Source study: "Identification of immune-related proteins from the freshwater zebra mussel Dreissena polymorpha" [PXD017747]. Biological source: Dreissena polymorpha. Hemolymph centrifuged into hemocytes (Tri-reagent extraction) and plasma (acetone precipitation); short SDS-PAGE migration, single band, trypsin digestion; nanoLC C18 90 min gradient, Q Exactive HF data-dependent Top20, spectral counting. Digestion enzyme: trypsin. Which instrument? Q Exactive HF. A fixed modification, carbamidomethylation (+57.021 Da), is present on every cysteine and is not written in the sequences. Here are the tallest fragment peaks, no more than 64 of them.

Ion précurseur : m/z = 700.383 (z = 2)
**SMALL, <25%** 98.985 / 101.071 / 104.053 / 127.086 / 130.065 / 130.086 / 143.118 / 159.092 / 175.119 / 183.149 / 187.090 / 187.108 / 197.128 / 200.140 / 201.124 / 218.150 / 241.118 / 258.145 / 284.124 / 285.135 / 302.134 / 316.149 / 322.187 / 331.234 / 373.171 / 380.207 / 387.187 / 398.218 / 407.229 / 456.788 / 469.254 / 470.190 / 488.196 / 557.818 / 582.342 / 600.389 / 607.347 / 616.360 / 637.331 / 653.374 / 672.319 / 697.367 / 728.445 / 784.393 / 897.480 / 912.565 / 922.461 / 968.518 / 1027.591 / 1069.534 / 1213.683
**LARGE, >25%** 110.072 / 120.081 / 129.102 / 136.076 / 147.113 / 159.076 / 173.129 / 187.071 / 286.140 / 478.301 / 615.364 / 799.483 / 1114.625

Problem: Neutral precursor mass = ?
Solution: M = (m/z − 1.00728) × 2 = 1398.751 Da.

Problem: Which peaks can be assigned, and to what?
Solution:
| m/z | ion |
|---|---|
| 110.072 | imm H |
| 120.081 | imm F |
| 129.102 | y1-H2O |
| 130.086 | y1-NH3 |
| 147.113 | y1 |
| 159.076 | a2 |
| 187.071 | b2 |
| 187.108 | internal VS |
| 200.140 | y2-H2O |
| 201.124 | y2-NH3 |
| 218.150 | y2 |
| 258.145 | a3 |
| 284.124 | internal VSD-H2O |
| 285.135 | internal HF |
| 286.140 | b3 |
| 302.134 | internal VSD |
| 316.149 | internal SDL |
| 322.187 | internal ALH |
| 331.234 | y3 |
| 373.171 | b4 |
| 387.187 | internal SDLA |
| 398.218 | internal LHF |
| 456.788 | y8^2 |
| 469.254 | internal ALHF |
| 470.190 | b5-H2O |
| 478.301 | y4 |
| 488.196 | b5 |
| 557.818 | y10^2 |
| 607.347 | y11^2 |
| 615.364 | y5 |
| 672.319 | b7 |
| 728.445 | y6 |
| 799.483 | y7 |
| 912.565 | y8 |
| 922.461 | b9 |
| 1027.591 | y9 |
| 1069.534 | b10 |
| 1114.625 | y10 |
| 1213.683 | y11 |

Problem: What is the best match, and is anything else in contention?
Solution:
1. DAVSDLALHFLAK: 99%